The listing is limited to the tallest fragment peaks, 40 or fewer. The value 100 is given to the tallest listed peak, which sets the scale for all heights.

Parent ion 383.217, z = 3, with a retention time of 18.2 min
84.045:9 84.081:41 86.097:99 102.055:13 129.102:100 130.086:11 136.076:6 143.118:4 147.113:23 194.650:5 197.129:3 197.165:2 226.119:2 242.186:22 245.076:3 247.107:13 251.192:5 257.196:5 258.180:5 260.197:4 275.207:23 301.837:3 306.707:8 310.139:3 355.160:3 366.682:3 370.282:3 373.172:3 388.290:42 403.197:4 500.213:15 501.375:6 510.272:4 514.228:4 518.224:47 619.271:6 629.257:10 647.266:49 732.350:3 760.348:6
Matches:
1. (pyro)-QYKDEILKK [high]
Modifications: cyclisation to pyroglutamate on the N-terminus | Theoretical neutral mass: 1146.6285 Da | Matched intensity: 95% | Source protein: dihydrolipoyllysine-residue succinyltransferase (SMACR_08326, A0A8S8ZL88) | Taxon: Sordaria macrospora
Interpreted peaks:
y1 147.11
y2 275.21
y3 388.29
y3++ 194.65
y4 501.38
y4++ 251.19
b3 403.20
b4 518.22
b5 647.27
b6 760.35
y1-H2O 129.10
y1-NH3 130.09
y2-H2O 257.20
y2-NH3 258.18
y3-H2O 370.28
y5-H2O++ 306.71
b4-H2O 500.21
b5-H2O 629.26
a1 84.05
a2 247.11
a5 619.27
a6 732.35
int LK 242.19
int DE 245.08
int KDE-H2O 355.16
int KDE 373.17
immonium K-NH3 84.08
immonium L/I 86.10
immonium E 102.06
immonium Y 136.08

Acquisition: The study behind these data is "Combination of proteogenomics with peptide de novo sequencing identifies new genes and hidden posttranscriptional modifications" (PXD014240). Species: Sordaria macrospora. The proteins were cleaved with trypsin.